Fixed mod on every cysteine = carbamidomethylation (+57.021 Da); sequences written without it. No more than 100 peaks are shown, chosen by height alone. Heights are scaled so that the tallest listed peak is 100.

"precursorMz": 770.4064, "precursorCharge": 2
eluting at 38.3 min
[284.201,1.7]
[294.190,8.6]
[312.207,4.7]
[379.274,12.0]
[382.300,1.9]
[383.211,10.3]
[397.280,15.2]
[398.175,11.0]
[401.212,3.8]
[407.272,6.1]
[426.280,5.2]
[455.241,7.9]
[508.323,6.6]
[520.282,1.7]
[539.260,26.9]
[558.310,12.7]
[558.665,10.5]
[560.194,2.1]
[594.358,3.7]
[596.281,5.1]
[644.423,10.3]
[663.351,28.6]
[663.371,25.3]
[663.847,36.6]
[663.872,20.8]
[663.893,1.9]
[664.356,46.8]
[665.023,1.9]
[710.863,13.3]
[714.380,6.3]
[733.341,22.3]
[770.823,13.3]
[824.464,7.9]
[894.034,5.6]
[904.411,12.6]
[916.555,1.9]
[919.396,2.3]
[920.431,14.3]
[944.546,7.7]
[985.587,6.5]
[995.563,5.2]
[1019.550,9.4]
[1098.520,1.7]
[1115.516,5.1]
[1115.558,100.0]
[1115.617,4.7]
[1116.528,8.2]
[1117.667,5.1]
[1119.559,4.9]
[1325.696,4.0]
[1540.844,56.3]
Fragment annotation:
  539.26 y(4)
  596.28 y(5) +G
  733.34 y(6) +H
  1115.56 y(9) +PVW
  1325.70 y(11) +PL
  663.35 y(11)(2+)
  944.55 b(8)
  1098.52 y(9)-NH3
  294.19 b(3)-H2O
  407.27 b(4)-H2O
  284.20 a(3)
  916.56 a(8)
  383.21 internal PVW
  663.85 y(11)(2+) isotope
What it could be:
  ITPLPVWHGSNYR | very likely, 90%
Mods: none
Monoisotopic mass: 1538.7994 Da
Matched intensity: 40%
Precursor neutral mass: 1538.798 Da

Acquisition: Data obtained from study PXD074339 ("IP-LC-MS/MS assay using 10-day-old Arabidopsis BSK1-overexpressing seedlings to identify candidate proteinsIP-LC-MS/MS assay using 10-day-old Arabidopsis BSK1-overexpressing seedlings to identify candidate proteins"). The biological material was derived from Arabidopsis thaliana. The sample: material: seedlings; time: 10 days; extract: anti-GFP immunoprecipitation. Proteins were digested with trypsin. Run on timsTOF Pro, fragmented with CID.